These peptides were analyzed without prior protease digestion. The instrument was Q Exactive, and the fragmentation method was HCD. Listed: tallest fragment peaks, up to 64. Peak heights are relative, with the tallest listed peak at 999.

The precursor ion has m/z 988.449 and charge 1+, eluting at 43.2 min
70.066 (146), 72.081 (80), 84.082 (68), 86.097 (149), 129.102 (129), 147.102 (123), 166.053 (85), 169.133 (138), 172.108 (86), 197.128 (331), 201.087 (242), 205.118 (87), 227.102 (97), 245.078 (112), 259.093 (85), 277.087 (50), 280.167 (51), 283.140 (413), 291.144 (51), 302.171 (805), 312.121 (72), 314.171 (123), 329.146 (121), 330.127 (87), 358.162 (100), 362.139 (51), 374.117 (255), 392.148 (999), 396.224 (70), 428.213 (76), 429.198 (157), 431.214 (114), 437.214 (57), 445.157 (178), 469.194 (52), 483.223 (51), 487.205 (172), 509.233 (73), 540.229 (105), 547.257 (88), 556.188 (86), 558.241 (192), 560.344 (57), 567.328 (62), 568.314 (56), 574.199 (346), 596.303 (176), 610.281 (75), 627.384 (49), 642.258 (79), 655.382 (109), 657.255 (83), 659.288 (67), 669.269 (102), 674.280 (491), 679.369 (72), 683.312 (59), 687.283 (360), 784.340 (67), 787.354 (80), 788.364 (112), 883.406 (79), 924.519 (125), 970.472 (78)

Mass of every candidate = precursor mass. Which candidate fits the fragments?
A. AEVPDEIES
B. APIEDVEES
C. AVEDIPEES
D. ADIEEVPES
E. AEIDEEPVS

E

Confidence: 99%
Peak assignments: 205.12 -> y2+ | 302.17 -> y3+ | 431.21 -> y4+ | 788.36 -> y7+ | 201.09 -> b2+ | 314.17 -> b3+ | 429.20 -> b4+ | 558.24 -> b5+ | 687.28 -> b6+ | 784.34 -> b7+ | 883.41 -> b8+ | 540.23 -> b5-H2O+ | 669.27 -> b6-H2O+ | 659.29 -> a6+ | 358.16 -> EID internal | 374.12 -> DEE internal | 487.21 -> EIDE internal | 70.07 -> Imm-P | 72.08 -> Imm-V | 86.10 -> Imm-L/I